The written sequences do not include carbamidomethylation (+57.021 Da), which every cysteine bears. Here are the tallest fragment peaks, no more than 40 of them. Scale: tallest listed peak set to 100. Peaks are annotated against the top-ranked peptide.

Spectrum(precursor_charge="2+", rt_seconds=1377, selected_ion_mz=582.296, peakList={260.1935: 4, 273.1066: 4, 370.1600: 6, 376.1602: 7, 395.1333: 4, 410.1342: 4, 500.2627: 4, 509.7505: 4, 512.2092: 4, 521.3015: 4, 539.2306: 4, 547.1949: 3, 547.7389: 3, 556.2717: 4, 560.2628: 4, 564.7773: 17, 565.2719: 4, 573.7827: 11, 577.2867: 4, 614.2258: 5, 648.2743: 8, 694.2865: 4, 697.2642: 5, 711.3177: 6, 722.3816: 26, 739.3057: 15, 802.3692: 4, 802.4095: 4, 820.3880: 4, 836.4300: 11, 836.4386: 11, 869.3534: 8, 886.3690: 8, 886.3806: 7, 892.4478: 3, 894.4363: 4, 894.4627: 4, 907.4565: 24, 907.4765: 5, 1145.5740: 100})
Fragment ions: 722.38 is y_6, 907.46 is y_8, 739.31 is b_7-H2O, 836.43 is y_7, 573.78 is precursor-NH3^2, 376.16 is NNF internal, 886.38 is b_8-H2O, 509.75 is y_9-NH3^2, 512.21 is b_5-NH3, 260.19 is y_2, 521.30 is y_4
Potential peptides: {"QQANSNNFLK": 0.99}
PTMs: none; Chemical formula: C49H78N16O17; Theoretical neutral mass: 1162.5731 Da; Bond coverage: 5 of 9; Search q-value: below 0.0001; Protein match: Uncharacterized protein (D1632_03360, A0A3M7LG17); Location: 156-165; Neutral mass: 1162.577 Da

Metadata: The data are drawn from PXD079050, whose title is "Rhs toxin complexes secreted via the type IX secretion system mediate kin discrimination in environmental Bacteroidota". Material from Chryseobacterium nematophagum was analysed. The sample: material: culture supernatant (secreted proteins); genotype: wild type; time: overnight culture; extract: TCA precipitation. Proteolysis was carried out with trypsin. Spectra were acquired on timsTOF HT.